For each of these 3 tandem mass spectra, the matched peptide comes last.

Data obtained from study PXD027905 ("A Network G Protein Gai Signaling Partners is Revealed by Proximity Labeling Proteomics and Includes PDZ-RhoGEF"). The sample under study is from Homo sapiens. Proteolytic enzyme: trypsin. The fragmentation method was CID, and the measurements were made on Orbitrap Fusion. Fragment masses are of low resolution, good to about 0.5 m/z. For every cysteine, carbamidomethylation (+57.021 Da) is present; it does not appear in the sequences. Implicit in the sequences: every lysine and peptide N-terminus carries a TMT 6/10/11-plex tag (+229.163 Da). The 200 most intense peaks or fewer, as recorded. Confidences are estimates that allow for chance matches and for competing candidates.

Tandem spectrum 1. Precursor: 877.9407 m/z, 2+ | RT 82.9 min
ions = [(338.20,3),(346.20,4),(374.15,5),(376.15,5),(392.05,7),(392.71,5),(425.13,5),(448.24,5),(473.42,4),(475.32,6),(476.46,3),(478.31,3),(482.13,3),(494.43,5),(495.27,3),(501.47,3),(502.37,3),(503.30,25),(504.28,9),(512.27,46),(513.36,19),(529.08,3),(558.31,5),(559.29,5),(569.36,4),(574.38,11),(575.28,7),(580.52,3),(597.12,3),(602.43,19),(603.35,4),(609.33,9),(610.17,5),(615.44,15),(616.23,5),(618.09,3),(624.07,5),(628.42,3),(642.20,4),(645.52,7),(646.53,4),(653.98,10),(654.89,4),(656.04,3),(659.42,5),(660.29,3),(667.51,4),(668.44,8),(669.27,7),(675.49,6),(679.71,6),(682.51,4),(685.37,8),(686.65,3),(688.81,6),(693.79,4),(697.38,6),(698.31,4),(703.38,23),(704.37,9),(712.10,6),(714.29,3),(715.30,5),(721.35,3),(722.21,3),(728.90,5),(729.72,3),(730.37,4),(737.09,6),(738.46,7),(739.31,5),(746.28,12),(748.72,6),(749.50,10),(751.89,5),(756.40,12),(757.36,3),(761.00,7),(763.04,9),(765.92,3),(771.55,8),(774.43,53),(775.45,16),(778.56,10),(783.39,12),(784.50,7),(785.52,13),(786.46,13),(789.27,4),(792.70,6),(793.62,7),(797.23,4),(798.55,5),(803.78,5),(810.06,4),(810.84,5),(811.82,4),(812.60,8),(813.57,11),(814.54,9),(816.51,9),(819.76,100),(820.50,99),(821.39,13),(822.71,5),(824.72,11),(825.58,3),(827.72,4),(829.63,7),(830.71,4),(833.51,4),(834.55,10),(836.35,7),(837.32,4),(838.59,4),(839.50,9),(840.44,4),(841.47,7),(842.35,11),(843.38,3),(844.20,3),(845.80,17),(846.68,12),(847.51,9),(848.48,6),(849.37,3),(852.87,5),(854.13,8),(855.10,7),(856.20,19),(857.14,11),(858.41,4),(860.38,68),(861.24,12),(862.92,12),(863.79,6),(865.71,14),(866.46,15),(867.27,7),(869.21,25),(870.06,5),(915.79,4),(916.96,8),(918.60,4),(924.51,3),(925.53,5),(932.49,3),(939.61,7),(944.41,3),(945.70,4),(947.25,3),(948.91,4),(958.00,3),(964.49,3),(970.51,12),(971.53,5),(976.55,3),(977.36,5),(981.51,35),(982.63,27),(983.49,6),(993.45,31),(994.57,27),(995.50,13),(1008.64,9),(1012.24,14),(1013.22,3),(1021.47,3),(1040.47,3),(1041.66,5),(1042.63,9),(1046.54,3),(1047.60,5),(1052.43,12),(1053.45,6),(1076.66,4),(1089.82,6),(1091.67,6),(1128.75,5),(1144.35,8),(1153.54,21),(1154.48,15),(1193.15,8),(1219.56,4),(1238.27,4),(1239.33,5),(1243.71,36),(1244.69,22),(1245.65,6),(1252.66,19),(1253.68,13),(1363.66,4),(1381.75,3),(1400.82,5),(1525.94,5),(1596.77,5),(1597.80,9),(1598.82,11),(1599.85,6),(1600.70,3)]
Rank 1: GSEVTAPVASDSSYR (prob. 0.99)
Peak labels: 338.20 y2, 475.32 a3, 503.30 b3, 504.28 b3 M+1, 512.27 y4, 513.36 y4 M+1, 574.38 a4, 602.43 b4, 603.35 b4 M+1, 609.33 y5-18, 610.17 y5-18 M+1, 685.37 b5-18, 703.38 b5, 704.37 b5 M+1, 714.29 y6, 756.40 b6-18, 757.36 b6-18 M+1, 774.43 b6, 775.45 b6 M+1, 785.52 y7, 866.46 y8-18, 867.27 y8-18 M+1, 869.21 precursor-18^2+, 964.49 y9-17, 970.51 b8, 971.53 b8 M+1, 981.51 y9, 982.63 y9 M+1, 1041.66 b9, 1052.43 y10, 1053.45 y10 M+1, 1153.54 y11, 1154.48 y11 M+1, 1243.71 b11, 1244.69 b11 M+1, 1252.66 y12, 1253.68 y12 M+1, 1363.66 y13-18, 1381.75 y13

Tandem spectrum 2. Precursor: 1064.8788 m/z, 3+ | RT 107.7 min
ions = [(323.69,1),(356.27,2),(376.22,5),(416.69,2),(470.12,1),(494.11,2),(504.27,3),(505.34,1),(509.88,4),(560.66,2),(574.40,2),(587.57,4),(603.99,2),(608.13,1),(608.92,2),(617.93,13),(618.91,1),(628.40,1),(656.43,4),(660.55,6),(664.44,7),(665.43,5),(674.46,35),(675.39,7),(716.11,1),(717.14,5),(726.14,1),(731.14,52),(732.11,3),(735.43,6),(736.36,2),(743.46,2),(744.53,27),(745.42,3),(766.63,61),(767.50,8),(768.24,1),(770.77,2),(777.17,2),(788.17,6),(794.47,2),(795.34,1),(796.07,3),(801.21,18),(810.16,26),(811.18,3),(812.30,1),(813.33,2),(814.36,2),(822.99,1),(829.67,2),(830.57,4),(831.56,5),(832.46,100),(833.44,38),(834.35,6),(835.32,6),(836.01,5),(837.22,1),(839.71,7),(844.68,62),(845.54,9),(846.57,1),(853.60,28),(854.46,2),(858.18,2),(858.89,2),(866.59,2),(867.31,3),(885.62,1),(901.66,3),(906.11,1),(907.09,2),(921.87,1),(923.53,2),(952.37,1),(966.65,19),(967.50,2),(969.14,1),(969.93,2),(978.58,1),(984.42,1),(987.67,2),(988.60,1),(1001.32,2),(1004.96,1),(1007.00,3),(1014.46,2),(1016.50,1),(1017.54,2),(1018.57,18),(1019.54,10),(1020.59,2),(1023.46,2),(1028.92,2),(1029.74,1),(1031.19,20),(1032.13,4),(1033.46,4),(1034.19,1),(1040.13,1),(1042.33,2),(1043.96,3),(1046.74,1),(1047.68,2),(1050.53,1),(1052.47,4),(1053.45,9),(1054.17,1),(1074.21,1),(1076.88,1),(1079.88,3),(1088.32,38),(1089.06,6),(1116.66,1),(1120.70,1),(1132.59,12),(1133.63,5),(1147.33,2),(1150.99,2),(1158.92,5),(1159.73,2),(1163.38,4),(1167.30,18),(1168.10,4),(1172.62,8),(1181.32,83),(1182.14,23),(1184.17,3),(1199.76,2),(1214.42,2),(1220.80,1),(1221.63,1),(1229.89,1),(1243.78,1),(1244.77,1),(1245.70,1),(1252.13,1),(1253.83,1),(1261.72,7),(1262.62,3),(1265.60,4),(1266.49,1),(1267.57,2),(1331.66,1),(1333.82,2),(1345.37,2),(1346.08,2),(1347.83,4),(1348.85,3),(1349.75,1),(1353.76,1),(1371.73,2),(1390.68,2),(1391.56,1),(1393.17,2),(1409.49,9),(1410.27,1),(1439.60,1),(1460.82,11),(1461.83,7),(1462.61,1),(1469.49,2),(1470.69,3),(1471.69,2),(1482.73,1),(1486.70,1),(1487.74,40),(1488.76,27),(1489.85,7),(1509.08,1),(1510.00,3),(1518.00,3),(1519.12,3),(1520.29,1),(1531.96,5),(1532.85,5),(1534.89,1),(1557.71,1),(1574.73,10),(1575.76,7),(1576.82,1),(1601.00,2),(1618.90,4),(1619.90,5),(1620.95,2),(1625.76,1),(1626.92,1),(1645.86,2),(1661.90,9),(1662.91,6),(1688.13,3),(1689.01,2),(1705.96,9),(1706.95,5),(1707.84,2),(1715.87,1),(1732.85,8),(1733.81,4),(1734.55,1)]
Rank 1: KSPSECSLIASSPEENWPACQK (prob. 0.99)
Peak labels: 376.22 y1, 504.27 y2, 505.34 y2 M+1, 587.57 b1, 617.93 b7^2+, 656.43 b2-18, 664.44 y3, 674.46 b2, 675.39 b2 M+1, 731.14 b9^2+, 735.43 y4, 736.36 y4 M+1, 744.53 y10^2+, 766.63 b10^2+, 801.21 b11-18^2+, 810.16 b11^2+, 831.56 y12^2+, 832.46 y5, 833.44 y5 M+1, 844.68 b12-18^2+, 853.60 b12^2+, 923.53 y14^2+, 966.65 b14^2+, 987.67 b5, 988.60 b5 M+1, 1018.57 y6, 1019.54 y6 M+1, 1031.19 b15^2+, 1088.32 b16^2+, 1132.59 y7, 1133.63 y7 M+1, 1181.32 b17^2+, 1261.72 y8, 1262.62 y8 M+1, 1347.83 b8, 1348.85 b8 M+1, 1409.49 b21^2+, 1460.82 b9, 1461.83 b9 M+1, 1470.69 y10-17, 1471.69 y10-17 M+1, 1487.74 y10, 1488.76 y10 M+1, 1531.96 b10, 1532.85 b10 M+1, 1574.73 y11, 1575.76 y11 M+1, 1618.90 b11, 1619.90 b11 M+1, 1661.90 y12, 1662.91 y12 M+1, 1705.96 b12, 1706.95 b12 M+1, 1732.85 y13, 1733.81 y13 M+1

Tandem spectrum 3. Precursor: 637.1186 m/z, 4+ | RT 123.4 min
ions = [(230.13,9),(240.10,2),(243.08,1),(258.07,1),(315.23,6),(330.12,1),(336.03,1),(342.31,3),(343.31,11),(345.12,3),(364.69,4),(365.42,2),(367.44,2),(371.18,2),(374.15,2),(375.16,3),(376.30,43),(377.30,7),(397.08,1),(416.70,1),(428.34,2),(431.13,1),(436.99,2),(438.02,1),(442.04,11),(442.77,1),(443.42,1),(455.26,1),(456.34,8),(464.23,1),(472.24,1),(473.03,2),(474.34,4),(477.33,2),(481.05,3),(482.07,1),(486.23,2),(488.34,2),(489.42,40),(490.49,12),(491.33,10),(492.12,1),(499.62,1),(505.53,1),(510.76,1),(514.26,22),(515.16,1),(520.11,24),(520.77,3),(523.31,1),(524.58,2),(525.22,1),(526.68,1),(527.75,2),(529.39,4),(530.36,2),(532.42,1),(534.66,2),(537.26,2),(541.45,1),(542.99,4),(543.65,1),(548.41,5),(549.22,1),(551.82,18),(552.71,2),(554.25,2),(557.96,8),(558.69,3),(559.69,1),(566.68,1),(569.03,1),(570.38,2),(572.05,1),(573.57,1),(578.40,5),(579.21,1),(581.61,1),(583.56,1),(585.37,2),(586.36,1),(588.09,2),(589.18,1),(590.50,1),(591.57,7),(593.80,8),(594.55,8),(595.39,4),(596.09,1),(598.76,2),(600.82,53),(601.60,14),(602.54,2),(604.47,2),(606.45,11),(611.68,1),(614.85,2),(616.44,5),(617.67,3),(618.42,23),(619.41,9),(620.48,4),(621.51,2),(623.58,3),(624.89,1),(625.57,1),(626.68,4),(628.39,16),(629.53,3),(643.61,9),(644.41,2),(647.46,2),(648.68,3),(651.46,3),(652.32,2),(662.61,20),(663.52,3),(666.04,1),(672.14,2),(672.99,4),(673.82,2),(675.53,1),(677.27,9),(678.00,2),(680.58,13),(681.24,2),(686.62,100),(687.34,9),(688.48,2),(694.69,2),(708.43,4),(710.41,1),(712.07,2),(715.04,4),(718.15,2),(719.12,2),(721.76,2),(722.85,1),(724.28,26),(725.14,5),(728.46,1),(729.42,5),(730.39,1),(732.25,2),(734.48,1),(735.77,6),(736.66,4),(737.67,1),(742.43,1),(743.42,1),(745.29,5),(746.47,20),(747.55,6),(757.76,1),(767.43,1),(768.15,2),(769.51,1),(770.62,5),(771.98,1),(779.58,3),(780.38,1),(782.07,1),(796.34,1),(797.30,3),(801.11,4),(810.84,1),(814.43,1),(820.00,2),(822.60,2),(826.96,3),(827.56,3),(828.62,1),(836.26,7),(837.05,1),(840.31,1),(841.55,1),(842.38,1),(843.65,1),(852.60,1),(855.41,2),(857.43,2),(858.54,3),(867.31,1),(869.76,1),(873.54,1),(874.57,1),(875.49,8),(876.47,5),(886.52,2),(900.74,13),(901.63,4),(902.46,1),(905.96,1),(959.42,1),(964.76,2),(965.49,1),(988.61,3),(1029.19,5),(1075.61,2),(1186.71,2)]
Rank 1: DEKELLHFSIEQEIK (prob. 0.99)
Peak labels: 345.12 b1, 376.30 y1, 377.30 y1 M+1, 442.04 b7^3+, 474.34 b2, 489.42 y2, 490.49 y2 M+1, 520.11 b9^3+, 557.96 b10^3+, 600.82 b11^3+, 618.42 y3, 619.41 y3 M+1, 643.61 b12^3+, 662.61 b7^2+, 680.58 y9^2+, 686.62 b13^3+, 724.28 b14^3+, 746.47 y4, 747.55 y4 M+1, 779.58 b9^2+, 875.49 y5, 876.47 y5 M+1, 900.74 b11^2+, 988.61 y6, 1029.19 b13^2+, 1075.61 y7